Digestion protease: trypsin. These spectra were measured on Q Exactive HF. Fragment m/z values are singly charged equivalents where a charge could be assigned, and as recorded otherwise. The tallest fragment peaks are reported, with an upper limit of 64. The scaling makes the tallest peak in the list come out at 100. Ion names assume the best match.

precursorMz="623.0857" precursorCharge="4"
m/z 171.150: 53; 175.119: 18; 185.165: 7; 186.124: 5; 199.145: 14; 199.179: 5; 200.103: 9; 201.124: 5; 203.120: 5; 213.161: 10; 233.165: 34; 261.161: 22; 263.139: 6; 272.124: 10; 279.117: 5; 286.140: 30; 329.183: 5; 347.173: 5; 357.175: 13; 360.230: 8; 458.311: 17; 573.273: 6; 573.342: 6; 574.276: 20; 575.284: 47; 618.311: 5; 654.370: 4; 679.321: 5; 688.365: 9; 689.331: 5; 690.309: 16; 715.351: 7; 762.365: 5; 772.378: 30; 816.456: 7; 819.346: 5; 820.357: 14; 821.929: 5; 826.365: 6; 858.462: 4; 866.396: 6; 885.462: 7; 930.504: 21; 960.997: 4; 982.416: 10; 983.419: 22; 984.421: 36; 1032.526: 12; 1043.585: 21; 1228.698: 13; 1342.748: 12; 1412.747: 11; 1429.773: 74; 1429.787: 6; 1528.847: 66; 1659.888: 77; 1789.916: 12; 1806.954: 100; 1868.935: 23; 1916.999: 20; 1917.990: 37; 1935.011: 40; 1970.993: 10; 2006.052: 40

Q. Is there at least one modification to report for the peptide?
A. Yes. On the peptide: carbamidomethylation on K13.

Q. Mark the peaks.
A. {"a2": 171.150, "y1": 175.119, "int(VL-CO)": 185.165, "b2": 199.145, "int(AQ)": 200.103, "int(VL)": 213.161, "int(VGD)": 272.124, "int(FM)": 279.117, "int(GDL)": 286.140, "int(AQF)": 347.173, "int(GDLA)": 357.175, "y4": 458.311, "y5": 573.342, "y6": 688.365, "y7": 816.456, "y14-NH3++": 821.929, "y8": 930.504, "y9": 1043.585, "y10": 1228.698, "y11": 1342.748, "y12-NH3": 1412.747, "y12": 1429.773, "y13": 1528.847, "y14": 1659.888, "y15-NH3": 1789.916, "y15": 1806.954, "b17": 1916.999, "y16-NH3": 1917.990, "y16": 1935.011, "y17": 2006.052}

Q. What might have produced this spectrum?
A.
- VVGDLAQFMVSNK(+57.02)LNKDDVLAR, probability 90%

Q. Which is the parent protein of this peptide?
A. Pyruvate carboxylase (SMACR_05967, A0A8S8ZUM7), residues 883 to 904.

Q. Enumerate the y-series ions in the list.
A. y1, y4, y5, y6, y7, y8, y9, y10, y11, y12, y13, y14, y15, y16 and y17.

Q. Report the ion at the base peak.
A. m/z 1806.954 is due to y15, that is, the last 15 residues (FMVSNKLNKDDVLAR), charge 1+.